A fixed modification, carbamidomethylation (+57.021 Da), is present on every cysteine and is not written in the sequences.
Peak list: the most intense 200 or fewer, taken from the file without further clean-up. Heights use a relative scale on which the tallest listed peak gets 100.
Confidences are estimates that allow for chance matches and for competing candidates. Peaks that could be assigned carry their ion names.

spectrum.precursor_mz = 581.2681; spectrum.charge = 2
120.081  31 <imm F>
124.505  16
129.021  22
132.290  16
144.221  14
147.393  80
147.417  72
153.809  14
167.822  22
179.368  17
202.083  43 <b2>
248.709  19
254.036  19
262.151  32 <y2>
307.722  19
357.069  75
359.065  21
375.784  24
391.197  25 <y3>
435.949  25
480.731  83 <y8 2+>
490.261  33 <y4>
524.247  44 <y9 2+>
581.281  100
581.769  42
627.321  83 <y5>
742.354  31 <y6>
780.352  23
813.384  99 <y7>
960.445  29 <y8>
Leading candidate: NSFADHVESR
Chance of being right: 0.99
Also possible: -
Calculated monoisotopic mass: 1160.5210 Da
Error: +0.5 ppm
Intensity explained: 45%
Backbone bonds with an ion: 8 of 9
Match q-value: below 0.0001
Order not shown by the fragments: S9-R10

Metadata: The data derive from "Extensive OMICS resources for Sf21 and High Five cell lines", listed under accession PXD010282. Organisms in this study: Spodoptera frugiperda and Trichoplusia ni. Sample details: strain: High Five; material: cells; extract: tryptic peptides, high pH reversed-phase prefractionated; method: MaxQuant Andromeda peak list, HCD FTMS. Enzyme: trypsin. Multiply charged fragments may be listed at their singly charged m/z, since the data were charge-deconvoluted.